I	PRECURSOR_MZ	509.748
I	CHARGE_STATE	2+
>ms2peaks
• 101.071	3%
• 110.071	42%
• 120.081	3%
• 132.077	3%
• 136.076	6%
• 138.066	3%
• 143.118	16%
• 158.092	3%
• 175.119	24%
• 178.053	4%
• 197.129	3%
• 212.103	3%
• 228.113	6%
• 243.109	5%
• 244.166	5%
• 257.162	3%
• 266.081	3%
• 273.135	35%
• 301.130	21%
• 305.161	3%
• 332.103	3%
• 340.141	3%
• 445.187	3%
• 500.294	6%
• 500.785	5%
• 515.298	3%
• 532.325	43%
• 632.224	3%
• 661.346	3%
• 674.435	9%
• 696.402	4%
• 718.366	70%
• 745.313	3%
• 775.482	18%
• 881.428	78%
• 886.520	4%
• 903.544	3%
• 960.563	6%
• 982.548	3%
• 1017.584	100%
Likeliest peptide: HYGC(cam)NIVR
How sure: high
Intensity explained: 53%
Bond coverage: 6 of 7
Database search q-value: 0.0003
Protein match: tRNA (guanine(27)-N(2))-dimethyltransferase (Trmt1l, A2RSY6)
Precursor neutral mass: 1017.481 Da
Peak labels:
immonium H: 110.071
immonium Y: 136.076
y1-NH3: 158.092
y1: 175.119
y2-NH3: 257.162
a2: 273.135
b2: 301.130
GC(cam)N internal: 332.103
b3-H2O: 340.141
GC(cam)NI internal: 445.187
b5: 632.224
y5: 661.346
y6: 718.366
b6: 745.313
y7: 881.428

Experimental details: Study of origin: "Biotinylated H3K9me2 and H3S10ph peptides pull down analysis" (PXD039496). The sample was taken from Mus musculus. Conditions of this sample: strain: EGFP-SSC cell line; material: spermatogonial stem cell lysate; treatment: H3S10ph peptide bait; time: 48 h differentiation co-culture; extract: biotin-streptavidin peptide pull-down, on-bead digest. Digestion enzyme: trypsin. Acquisition instrument: Orbitrap Fusion Lumos. Note that fragments of known charge are reported as if singly charged.